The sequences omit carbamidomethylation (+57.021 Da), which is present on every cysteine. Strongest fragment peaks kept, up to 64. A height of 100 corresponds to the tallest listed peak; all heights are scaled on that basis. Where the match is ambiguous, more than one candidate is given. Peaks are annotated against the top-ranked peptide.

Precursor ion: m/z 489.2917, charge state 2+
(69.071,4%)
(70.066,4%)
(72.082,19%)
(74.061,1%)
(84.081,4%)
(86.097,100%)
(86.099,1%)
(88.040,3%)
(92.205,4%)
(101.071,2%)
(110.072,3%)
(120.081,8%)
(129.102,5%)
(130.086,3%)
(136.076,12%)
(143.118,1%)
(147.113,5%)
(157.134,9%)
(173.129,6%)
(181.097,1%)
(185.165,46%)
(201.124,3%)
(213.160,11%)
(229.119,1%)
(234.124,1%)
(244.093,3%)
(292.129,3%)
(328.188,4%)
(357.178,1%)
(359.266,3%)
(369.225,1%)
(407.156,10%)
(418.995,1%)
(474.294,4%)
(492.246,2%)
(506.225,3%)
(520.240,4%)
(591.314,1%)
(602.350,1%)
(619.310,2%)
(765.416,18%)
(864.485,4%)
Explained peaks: [(86.10, "imm(L/I)"), (185.17, "a2"), (72.08, "imm(V)"), (765.42, "y6"), (136.08, "imm(Y)"), (213.16, "b2"), (407.16, "int YQD"), (147.11, "y1"), (129.10, "y1-H2O"), (474.29, "y4"), (520.24, "int YQDL"), (84.08, "imm(K-NH3)"), (328.19, "int DLV"), (864.49, "y7"), (130.09, "y1-NH3"), (359.27, "y3"), (201.12, "int DL-CO"), (88.04, "imm(D)"), (292.13, "int YQ"), (244.09, "int QD"), (506.23, "int VYQD"), (619.31, "b5"), (101.07, "imm(Q)"), (357.18, "int QDL"), (591.31, "a5"), (602.35, "y5"), (229.12, "int DL")]
Proposed peptide: IVYQDLVK (confidence 99%)
PTMs: none; Elemental formula: C46H76N10O13; Calculated monoisotopic mass: 976.5593 Da; Explained intensity: 85%; Protein match: 2,3-bisphosphoglycerate-independent phosphoglycerate mutase (apgM, A0A6N4SWM5); Observed mass: 976.569 Da

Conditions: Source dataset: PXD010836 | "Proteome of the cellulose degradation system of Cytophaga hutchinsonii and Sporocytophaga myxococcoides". The study covers Cytophaga hutchinsonii and Sporocytophaga myxococcoides. Conditions of this sample: strain: DSM11118; extract: inner membrane fraction; medium: McBride minimal medium. The enzyme used for digestion was trypsin. Mass spectrometer: Q Exactive. Fragmentation method: HCD.